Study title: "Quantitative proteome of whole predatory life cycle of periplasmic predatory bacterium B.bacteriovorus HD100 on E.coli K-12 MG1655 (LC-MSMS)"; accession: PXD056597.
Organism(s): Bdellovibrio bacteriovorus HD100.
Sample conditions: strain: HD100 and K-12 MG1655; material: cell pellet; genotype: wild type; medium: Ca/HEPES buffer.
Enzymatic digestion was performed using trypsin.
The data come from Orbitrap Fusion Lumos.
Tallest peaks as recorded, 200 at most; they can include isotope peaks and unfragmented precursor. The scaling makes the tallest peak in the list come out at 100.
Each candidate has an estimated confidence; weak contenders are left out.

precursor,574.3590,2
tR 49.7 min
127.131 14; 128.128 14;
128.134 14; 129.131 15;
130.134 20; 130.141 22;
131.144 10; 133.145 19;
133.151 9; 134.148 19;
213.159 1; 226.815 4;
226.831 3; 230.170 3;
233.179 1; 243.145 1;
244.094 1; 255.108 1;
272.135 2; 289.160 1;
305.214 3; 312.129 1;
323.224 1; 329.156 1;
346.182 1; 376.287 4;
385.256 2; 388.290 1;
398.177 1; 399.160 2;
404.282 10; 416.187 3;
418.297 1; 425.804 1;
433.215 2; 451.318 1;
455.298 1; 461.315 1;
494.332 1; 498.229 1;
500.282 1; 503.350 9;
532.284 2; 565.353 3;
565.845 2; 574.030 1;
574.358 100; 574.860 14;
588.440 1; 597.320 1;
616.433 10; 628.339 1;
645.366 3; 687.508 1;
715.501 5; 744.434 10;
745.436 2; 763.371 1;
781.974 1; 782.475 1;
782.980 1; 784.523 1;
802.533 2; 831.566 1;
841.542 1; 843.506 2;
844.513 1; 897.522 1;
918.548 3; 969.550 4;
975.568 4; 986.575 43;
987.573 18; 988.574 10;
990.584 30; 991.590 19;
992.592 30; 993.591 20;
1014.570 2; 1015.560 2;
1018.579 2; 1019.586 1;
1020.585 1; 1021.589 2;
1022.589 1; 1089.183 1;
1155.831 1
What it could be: {"(+304.21)-VVIVSGNR": 0.99}
Modifications: a TMTpro tag on the N-terminus
Molecular formula: C44[13C]7H91N13[15N]2O14
Monoisotopic mass: 1146.7045 Da
Matched intensity: 60%
Protein's organism: Bdellovibrio bacteriovorus
Measured neutral mass: 1146.703 Da
Assigned peaks:
mz,ion
574.358,p 2+
130.141,reporter
130.134,reporter
134.148,reporter
133.145,reporter
129.131,reporter
128.134,reporter
127.131,reporter
574.860,p 2+ isotope
128.128,reporter
616.433,b3
744.434,y7
131.144,reporter
404.282,b1
133.151,reporter
503.350,b2
715.501,b4
376.287,a1
305.214,whole tag
565.353,p-H2O 2+
416.187,y4-NH3
645.366,y6
532.284,y5
433.215,y4
272.135,y2-NH3
565.845,p-NH3 2+
745.436,y7 isotope
802.533,b5
346.182,y3
329.156,y3-NH3
588.440,a3
628.339,y6-NH3
841.542,b6-H2O
687.508,a4
289.160,y2
784.523,b5-H2O